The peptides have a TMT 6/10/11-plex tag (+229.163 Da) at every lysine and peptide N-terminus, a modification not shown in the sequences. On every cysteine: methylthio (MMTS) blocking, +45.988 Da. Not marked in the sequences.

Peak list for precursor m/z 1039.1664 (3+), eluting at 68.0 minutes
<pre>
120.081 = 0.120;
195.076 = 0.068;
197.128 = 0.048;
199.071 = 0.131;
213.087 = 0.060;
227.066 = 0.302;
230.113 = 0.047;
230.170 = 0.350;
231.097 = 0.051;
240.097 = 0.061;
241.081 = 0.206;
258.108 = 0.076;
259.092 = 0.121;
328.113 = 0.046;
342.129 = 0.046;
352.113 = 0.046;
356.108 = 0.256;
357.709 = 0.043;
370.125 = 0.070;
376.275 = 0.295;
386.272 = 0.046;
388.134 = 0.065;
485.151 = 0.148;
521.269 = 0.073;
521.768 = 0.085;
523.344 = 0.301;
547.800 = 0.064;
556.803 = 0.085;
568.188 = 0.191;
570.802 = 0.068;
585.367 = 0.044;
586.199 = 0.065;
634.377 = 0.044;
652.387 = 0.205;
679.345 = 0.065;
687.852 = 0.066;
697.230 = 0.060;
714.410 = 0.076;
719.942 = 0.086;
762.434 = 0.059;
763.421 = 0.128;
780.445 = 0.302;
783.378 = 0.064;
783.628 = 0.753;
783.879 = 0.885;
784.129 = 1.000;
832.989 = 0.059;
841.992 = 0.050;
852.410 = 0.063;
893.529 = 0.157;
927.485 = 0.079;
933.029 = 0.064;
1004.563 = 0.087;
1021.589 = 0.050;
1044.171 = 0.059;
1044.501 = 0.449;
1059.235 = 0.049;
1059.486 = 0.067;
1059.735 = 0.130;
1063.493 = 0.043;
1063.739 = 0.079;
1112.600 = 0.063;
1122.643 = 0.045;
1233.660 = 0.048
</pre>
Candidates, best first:
1. RAGAEGSS(+79.97)NVFSMFDQTQIQEFK | 55%
2. RAGAEGS(+79.97)SNVFSMFDQTQIQEFK | 40%
The doubt is over which residue is modified.
Taxon: Mus musculus
Measured neutral mass: 3114.477 Da
Fragment matches (top candidate): imm F 120.081, intact tag 230.170, int(GAE-H2O) 240.097, int(GAE) 258.108, b5²⁺ 357.709, y1 376.275, b1 386.272, b9-H3PO4²⁺ 521.269, b9-H3PO4²⁺ iso1 521.768, y2 523.344, b10-H3PO4²⁺ 570.802, b4 585.367, y3-H2O 634.377, y3 652.387, b12-H3PO4²⁺ 687.852, b5 714.410, y4-H2O 762.434, y4-NH3 763.421, y4 780.445, y5 893.529, b8-H3PO4 927.485, y6-NH3 1004.563, y6 1021.589, y7 1122.643, y8-NH3 1233.660

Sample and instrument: The sample derives from Mus musculus. The sample: strain: C57BL/6J; material: quadriceps muscle; extract: TiO2 phosphopeptide enrichment (acetyl-lysine flow-through); sex: male; mixed groups: young, aged, aged + Corylin, pooled reference. Proteolytic enzyme: trypsin. Acquisition instrument: Orbitrap Fusion Lumos.